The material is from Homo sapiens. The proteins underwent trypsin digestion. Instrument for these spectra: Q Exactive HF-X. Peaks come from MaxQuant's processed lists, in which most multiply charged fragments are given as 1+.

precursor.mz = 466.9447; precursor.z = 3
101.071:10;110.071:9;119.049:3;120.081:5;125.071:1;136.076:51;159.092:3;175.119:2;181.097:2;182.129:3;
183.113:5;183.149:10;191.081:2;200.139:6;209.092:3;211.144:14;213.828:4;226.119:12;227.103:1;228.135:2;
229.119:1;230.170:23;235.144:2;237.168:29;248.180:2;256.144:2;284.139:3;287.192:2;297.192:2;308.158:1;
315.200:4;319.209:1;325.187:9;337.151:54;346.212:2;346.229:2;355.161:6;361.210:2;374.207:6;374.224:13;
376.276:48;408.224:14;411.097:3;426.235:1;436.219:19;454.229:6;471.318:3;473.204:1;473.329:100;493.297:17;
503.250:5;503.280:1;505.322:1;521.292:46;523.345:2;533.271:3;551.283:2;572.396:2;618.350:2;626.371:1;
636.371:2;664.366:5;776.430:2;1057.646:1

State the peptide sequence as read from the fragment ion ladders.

The precursor, m/z 466.9447 with charge state 3+, has neutral mass 1397.812 Da.

The y-ion series, read from the C-terminus, with a start of 19.018 (water plus a proton):
y1 376.276: +357.258 = K(+229.16)
y2 473.329: +97.053 = P
y3 572.396: +99.067 = V
From the last y ion up to MH+: 826.42 = an unread stretch

b ladder (N-terminus first), start = proton (1.007):
b2 227.103: +226.096 = a mass that would fit E + P
b3 355.161: +128.058 = Q
b4 454.229: +99.068 = V
b5 551.283: +97.054 = P
b6 664.366: +113.083 = L/I

From b 664.366, y 572.396 and the neutral mass: 163.06 = Y

Reading, N- to C-terminus: [gap 226.096]QVPLYVPK(+229.16) (unresolved stretches are given as masses). Any L could be I.

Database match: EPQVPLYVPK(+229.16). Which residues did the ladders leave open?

- EP: calculated 226.095, observed 226.096
Peptide mass: 1397.812 Da (calculated).

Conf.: secure
Ions assigned:
| m/z | ion |
|---|---|
| 473.33 | y2 |
| 337.15 | b3-18 |
| 136.08 | immonium Y |
| 376.28 | y1 |
| 237.17 | y2^2 |
| 230.17 | cleaved tag |
| 436.22 | b4-18 |
| 211.14 | PL internal |
| 226.12 | PQ internal |
| 101.07 | immonium Q |
| 183.15 | PL-28 internal |
| 325.19 | PQV internal |
| 374.21 | PLY internal |
| 200.14 | QV-28 internal |
| 454.23 | b4 |
| 355.16 | b3 |
| 664.37 | b6 |
| 533.27 | b5-18 |
| 209.09 | b2-18 |
| 551.28 | b5 |
| 228.14 | QV internal |
| 636.37 | a6 |
| 572.40 | y3 |
| 426.24 | a4 |
| 227.10 | b2 |